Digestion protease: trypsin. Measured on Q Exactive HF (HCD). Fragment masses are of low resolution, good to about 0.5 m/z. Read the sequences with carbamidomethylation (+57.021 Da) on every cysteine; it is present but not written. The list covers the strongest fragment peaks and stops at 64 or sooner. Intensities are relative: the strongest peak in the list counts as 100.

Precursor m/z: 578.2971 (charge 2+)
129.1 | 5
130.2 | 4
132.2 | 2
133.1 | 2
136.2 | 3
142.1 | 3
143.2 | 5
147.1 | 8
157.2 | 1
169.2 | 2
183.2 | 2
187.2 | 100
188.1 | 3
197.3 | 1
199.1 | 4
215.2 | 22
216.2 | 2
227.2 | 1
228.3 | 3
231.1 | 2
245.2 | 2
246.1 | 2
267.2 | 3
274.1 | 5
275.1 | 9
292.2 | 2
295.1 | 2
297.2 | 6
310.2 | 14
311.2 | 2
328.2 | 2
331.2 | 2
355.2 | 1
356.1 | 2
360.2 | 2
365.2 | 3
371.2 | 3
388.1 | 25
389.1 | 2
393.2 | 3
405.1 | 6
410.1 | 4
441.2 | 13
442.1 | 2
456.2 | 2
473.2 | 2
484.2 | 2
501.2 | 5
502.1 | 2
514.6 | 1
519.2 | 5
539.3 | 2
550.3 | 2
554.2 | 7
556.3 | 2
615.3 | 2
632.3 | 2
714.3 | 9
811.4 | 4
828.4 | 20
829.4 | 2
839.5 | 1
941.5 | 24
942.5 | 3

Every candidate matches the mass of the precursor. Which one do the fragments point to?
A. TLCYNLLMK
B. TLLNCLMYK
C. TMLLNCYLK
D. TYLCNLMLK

B
Matched b and y ions: 3 for A, 9 for B, 2 for C and 1 for D.

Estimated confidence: 99%
Interpreted peaks:
y1: 147.1
y3: 441.2
y4: 554.2
y5: 714.3
y6: 828.4
y7: 941.5
b2: 215.2
y1-H2O: 129.1
y6-NH3: 811.4
a2: 187.2
y2 or b3-H2O: 310.2
Imm-Y: 136.2
y3 iso1: 442.1
y7 iso1: 942.5